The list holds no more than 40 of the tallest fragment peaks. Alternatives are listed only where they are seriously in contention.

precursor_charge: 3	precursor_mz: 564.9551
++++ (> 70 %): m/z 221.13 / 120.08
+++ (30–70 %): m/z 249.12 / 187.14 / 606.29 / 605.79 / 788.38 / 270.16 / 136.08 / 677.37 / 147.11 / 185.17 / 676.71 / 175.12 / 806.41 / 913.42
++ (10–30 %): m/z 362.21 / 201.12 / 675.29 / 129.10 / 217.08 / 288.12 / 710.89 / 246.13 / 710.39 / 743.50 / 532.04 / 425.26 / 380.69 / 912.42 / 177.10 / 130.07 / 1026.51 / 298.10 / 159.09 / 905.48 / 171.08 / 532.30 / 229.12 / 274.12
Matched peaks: {"y1": 147.11, "y7": 677.37, "y8": 806.41, "y9": 905.48, "b5": 675.29, "b6": 788.38, "y1-H2O": 129.10, "a2": 187.14, "immonium Y": 136.08}
Leading candidate: TIC[Carbamidomethyl]HYIVEAGASLMK, probable
Elemental formula: C74H121N19O22S2
Theoretical neutral mass: 1691.8375 Da
Error: +3.5 ppm
Share of listed intensity explained: 25%
Bonds covered: 5 of 14
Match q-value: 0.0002
Taxon: Mus musculus
Neutral mass: 1691.843 Da

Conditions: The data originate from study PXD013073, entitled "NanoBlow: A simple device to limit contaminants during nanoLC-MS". The origin of the sample is Mus musculus. Sample details: material: brain tryptic digest; dose: 100 ng peptide injected. Protease used: trypsin. The spectra come from Q Exactive, and fragmentation was by HCD.